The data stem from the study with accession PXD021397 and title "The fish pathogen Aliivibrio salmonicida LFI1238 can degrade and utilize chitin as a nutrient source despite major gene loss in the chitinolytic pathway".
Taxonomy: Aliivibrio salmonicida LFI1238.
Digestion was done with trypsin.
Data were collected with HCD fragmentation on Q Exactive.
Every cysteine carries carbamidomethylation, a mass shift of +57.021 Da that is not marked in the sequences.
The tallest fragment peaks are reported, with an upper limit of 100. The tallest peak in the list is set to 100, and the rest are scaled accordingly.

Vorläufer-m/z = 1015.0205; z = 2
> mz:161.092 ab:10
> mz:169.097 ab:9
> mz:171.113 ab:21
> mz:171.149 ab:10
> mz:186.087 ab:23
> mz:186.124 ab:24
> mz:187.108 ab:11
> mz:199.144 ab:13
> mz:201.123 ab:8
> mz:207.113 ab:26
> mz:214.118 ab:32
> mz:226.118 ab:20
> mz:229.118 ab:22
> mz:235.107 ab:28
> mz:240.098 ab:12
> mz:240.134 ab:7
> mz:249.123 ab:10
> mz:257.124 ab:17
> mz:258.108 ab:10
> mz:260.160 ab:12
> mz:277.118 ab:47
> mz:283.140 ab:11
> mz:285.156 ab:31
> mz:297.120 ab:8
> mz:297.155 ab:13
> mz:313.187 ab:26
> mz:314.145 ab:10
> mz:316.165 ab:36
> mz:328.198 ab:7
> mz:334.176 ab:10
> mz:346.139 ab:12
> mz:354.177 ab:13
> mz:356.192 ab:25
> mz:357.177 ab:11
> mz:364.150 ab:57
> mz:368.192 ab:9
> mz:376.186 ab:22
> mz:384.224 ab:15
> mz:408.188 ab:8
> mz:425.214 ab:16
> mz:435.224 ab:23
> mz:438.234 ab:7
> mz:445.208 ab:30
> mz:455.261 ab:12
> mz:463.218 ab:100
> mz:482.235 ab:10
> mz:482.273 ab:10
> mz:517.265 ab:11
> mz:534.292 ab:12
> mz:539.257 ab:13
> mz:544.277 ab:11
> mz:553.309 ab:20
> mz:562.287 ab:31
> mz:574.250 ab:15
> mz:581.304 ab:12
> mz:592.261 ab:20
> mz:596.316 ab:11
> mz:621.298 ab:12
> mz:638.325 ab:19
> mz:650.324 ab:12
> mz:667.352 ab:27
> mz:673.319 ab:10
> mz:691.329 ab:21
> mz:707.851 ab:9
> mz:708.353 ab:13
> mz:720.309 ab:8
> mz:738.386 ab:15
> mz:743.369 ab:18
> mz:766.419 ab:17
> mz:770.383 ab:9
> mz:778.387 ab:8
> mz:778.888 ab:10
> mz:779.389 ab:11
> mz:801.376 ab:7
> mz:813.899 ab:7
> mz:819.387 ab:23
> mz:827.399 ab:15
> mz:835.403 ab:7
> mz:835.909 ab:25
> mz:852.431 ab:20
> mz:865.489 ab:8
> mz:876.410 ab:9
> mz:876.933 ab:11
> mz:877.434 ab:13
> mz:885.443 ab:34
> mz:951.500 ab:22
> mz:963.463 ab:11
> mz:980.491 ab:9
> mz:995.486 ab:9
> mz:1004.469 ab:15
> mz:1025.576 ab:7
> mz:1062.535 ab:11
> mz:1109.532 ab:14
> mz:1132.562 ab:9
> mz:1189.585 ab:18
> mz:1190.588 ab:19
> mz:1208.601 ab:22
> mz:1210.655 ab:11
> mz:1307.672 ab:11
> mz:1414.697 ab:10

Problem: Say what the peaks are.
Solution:
161.092  y2
169.097  b2-H2O
187.108  b2
257.124  int AAN
260.160  y3
283.140  int GPQ
285.156  int ANV
297.155  int PQA
313.187  int NVV
314.145  int QGQ
316.165  b3-H2O
334.176  b3
346.139  int SFE-H2O
354.177  int GPQA
356.192  int AANV
357.177  int VEQ
364.150  int SFE
368.192  int PQAA
376.186  int FEV
384.224  int ANVV
435.224  a4
445.208  b4-H2O
463.218  b4
482.235  int PQAAN
534.292  a5
544.277  b5-H2O
562.287  b5
581.304  int PQAANV
673.319  b6-H2O
691.329  b6
707.851  b13++
708.353  b13++ iso1
743.369  b14++
778.888  b15++
779.389  b15++ iso1
801.376  b7-H2O
819.387  b7
827.399  b16-NH3++
835.909  b16++
876.410  b8
876.933  b17-NH3++
877.434  b17-NH3++ iso1
885.443  b17++
1004.469  b9
1025.576  y11
1132.562  b10
1189.585  b11
1190.588  b11 iso1
1210.655  y13
1414.697  b13

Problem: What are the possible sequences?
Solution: VSFEVEQGQKGPQAANVVAA
ID confidence: 0.99